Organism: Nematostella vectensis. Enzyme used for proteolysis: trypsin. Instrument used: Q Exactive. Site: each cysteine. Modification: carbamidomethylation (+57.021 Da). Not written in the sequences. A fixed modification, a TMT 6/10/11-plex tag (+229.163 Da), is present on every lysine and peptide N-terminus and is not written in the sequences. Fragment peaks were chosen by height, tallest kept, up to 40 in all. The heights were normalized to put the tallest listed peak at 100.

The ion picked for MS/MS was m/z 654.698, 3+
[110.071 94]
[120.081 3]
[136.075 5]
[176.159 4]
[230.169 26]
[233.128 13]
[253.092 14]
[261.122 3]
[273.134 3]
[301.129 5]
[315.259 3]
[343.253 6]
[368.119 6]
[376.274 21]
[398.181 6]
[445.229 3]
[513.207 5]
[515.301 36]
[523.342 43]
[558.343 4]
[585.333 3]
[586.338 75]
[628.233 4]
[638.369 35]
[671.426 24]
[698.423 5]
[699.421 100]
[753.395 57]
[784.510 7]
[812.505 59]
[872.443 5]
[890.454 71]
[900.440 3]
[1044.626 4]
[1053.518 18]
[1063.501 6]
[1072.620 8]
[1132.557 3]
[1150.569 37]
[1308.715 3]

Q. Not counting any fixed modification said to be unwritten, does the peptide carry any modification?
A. The answer is no.

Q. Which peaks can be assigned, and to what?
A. y1 +K (376.274), y2 +F (523.342), y3 +D (638.369), y4 +D (753.395), y5 +H (890.454), y6 +Y (1053.518), y7 +P (1150.569), b1 +L (343.253), b3 +GD (515.301), b4 +A (586.338), b5 +I (699.421), b6 +I (812.505), b8 +PY (1072.620), y5-H2O (872.443), y7-H2O (1132.557), a1 (315.259), a4 (558.343), a5 (671.426), a6 (784.510), a8 (1044.626), PY-CO internal (233.128), HD internal (253.092), PY internal (261.122), YH-CO internal (273.134), YH internal (301.129), HDD internal (368.119), PYH internal (398.181), PYHD internal (513.207), PYHDD internal (628.233), immonium H (110.071), immonium F (120.081), immonium Y (136.075), cleaved tag (230.169)

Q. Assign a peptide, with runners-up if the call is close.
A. LGDAIIPYHDDFK
Confidence in the match: confident, 99%

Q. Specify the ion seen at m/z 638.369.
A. mz=638.369; ion=y3; description=the last 3 residues (DFK), charge 1+

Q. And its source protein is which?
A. Dynein heavy chain (NEMVEDRAFT_v1g229146, A7S0Y2), residues 794 to 806 (other genes whose proteins hold it: 1).

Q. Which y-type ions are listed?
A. y1, y2, y3, y4, y5, y6 and y7.